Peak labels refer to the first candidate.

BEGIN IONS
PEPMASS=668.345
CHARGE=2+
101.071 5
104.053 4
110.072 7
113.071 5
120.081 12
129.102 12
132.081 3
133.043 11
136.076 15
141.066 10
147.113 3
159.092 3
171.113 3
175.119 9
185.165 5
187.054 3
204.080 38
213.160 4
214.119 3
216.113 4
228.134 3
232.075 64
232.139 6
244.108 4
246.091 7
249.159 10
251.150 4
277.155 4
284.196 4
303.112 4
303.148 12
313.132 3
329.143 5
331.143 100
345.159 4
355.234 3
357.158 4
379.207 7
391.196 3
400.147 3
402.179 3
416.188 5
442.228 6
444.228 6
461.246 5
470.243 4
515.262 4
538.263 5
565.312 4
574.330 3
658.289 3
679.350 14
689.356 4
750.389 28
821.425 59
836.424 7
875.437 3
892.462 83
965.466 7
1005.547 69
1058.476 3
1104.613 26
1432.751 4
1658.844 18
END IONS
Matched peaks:
120.081 → immonium F
133.043 → a1
171.113 → internal-AV
175.119 → y1
185.165 → internal-VL-CO
204.080 → a2
213.160 → internal-VL
214.119 → internal-AAA
232.075 → b2
232.139 → y2
284.196 → internal-AVL
303.148 → a3
313.132 → b3-H2O
331.143 → b3
355.234 → internal-AVLA
379.207 → y3
391.196 → internal-SVFG
444.228 → b4
461.246 → y4-NH3
515.262 → b5
565.312 → y5
679.350 → y6
750.389 → y7
821.425 → y8
875.437 → y9-NH3
892.462 → y9
1005.547 → y10
1104.613 → y11
Peptide call: C[+57.0215]AVLAAANSVFGR (99%)
Chemical formula: C57H94N18O17S; Intensity explained: 75%; Bond coverage: 10 of 12; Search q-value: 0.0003; From protein: DNA replication licensing factor MCM5 (NEMVEDRAFT_v1g238608, A7RIT1); Protein's organism: Nematostella vectensis

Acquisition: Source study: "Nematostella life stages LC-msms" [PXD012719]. The sample was taken from Nematostella vectensis. The sample was digested using trypsin. MS/MS acquired on Q Exactive. The peak lists were processed by MaxQuant, which moves fragments of known charge to their 1+ m/z.